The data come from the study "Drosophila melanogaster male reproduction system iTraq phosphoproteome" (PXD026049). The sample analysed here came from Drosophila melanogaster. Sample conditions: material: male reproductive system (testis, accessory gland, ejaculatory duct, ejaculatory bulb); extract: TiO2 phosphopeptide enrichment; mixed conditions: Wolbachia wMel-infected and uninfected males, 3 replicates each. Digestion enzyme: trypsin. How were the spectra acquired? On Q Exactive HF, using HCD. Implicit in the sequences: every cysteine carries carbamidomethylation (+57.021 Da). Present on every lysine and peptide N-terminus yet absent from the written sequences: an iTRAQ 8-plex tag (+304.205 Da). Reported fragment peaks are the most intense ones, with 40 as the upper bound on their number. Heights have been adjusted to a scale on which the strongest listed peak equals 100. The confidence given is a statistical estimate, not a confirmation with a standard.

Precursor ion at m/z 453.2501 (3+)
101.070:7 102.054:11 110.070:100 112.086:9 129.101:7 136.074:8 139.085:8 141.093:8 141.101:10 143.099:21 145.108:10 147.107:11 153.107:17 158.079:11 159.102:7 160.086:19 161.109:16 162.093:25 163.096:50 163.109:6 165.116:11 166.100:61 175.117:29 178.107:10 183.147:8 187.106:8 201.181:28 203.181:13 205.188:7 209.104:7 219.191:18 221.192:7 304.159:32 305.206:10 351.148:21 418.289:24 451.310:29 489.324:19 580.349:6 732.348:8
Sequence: LAHAELDER (high)
Modifications: only the fixed ones | Monoisotopic mass: 1356.7304 Da | Mass error: -1.4 ppm | Cleavages seen: 4 of 8 | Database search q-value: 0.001 | Observed mass: 1356.728 Da | Stretches of unproven order: A2-H3, A4-D7
Peaks accounted for: y1 = 175.117; y2 = 304.159; y6 = 732.348; b1 = 418.289; imm. E = 102.054; imm. H = 110.070; imm. R-NH3 = 112.086